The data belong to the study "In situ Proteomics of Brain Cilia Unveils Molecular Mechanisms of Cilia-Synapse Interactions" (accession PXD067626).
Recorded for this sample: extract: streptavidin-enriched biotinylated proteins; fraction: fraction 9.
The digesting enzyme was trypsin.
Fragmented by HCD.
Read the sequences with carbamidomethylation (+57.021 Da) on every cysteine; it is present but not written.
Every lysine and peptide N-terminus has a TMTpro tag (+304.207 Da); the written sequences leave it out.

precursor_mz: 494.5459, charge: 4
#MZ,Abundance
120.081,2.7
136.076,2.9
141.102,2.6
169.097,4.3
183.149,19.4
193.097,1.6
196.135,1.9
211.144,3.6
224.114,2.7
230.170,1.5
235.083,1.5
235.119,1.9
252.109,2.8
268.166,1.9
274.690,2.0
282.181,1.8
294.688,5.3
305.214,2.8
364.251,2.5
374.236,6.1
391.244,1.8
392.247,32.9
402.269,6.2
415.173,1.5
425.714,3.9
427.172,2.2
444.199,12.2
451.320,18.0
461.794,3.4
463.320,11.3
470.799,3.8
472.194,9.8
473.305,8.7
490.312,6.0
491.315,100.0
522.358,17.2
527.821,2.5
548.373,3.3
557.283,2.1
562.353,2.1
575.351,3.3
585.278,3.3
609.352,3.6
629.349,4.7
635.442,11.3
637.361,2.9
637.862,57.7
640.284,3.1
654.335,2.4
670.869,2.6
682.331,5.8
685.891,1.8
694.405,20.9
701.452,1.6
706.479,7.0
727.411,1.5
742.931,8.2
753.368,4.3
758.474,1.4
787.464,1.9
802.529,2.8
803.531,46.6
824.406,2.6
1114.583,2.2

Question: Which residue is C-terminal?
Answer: Lysine, K.

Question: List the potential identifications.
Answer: SVPIGYNHPALAK, 0.99

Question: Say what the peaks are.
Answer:
451.320 y1
522.358 y2
635.442 y3
706.479 y4
803.531 y5
402.269 y5++
470.799 y6++
527.821 y7++
609.352 y8++
637.862 y9++
694.405 y10++
742.931 y11++
392.247 b1
491.315 b2
701.452 b4
758.474 b5
670.869 b10++
727.411 b11++
629.349 y9-NH3++
685.891 y10-NH3++
473.305 b2-H2O
364.251 a1
463.320 a2
141.102 PA-CO internal
169.097 PA internal
183.149 PI-CO internal
211.144 PI internal
224.114 NH-CO internal
235.119 HP internal
252.109 NH internal
268.166 PIG internal
282.181 PAL internal
415.173 YNH internal
472.194 GYNH internal
682.331 PIGYNH internal
136.076 Imm-Y
305.214 intact tag

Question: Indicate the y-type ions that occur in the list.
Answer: y1, y2, y3, y4, y5, y6, y7, y8, y9, y10 and y11.

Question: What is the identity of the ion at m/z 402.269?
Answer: The ion y5++ accounts for m/z 402.269: the last 5 residues (PALAK), charge 2+.

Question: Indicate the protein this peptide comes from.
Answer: 4-aminobutyrate aminotransferase, mitochondrial (Abat, P61922), residues 102 to 114.

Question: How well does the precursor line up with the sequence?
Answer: By calculation the m/z is 494.5460, which means an error of -0.1 ppm.